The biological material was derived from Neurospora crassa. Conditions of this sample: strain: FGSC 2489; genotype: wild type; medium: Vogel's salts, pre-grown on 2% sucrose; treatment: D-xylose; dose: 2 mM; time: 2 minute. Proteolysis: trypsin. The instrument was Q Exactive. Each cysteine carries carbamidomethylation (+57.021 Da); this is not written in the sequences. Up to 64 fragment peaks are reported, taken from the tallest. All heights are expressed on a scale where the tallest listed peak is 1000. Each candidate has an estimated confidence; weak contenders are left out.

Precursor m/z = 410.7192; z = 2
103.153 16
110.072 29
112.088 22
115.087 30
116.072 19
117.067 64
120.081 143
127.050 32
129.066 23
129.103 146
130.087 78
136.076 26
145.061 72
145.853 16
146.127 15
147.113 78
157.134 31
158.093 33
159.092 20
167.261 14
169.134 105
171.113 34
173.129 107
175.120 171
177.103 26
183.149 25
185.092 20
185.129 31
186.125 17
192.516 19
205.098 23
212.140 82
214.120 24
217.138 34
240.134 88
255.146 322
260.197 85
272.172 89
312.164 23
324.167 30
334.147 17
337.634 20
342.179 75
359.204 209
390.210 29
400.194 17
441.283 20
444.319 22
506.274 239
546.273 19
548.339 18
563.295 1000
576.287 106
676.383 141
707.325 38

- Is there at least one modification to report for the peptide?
  No, there is none to report.

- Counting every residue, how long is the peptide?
  8 residues.

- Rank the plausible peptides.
  1) GSLGFSPR, probability 0.99

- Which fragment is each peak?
  112.088 → imm(R-NH3)
117.067 → a2
120.081 → imm(F)
127.050 → b2-H2O
145.061 → b2
158.093 → y1-NH3
171.113 → internal LG
175.120 → y1
177.103 → internal GF-CO
185.092 → internal SP
205.098 → internal GF
240.134 → b3-H2O
255.146 → y2-NH3
272.172 → y2
342.179 → y3-NH3
359.204 → y3
506.274 → y4
546.273 → y5-NH3
563.295 → y5
676.383 → y6

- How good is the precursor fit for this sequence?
  The theoretical value, m/z 410.7192, yields a relative error of -0.1 ppm.